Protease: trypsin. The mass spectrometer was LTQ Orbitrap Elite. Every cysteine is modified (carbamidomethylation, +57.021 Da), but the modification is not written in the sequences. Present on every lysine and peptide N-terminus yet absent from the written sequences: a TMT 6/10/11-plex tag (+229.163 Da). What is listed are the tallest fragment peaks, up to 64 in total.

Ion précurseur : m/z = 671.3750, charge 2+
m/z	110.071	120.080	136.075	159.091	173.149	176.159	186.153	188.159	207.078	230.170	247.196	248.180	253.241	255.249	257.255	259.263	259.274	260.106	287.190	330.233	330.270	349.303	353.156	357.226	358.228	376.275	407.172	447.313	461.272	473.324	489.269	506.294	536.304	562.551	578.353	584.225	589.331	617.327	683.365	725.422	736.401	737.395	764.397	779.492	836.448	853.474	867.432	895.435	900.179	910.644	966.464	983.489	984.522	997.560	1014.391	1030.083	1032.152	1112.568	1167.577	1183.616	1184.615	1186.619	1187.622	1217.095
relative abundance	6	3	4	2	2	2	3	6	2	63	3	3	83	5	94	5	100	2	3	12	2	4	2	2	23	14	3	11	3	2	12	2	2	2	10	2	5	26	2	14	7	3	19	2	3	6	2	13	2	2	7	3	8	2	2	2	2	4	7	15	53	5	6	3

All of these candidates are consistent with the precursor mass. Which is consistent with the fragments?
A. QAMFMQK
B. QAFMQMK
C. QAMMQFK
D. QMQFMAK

Option D.

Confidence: 0.99
Peak labels: 230.170 = cleaved tag, 617.327 = b3, 358.228 = b1, 764.397 = b4, 376.275 = y1, 725.422 = y4, 895.435 = b5, 330.233 = a1, 489.269 = b2, 447.313 = y2, 578.353 = y3, 984.522 = y6, 736.401 = a4, 966.464 = b6, 853.474 = y5, 589.331 = a3, 407.172 = internal MQF, 120.080 = Imm-F, 461.272 = a2, 836.448 = y5-NH3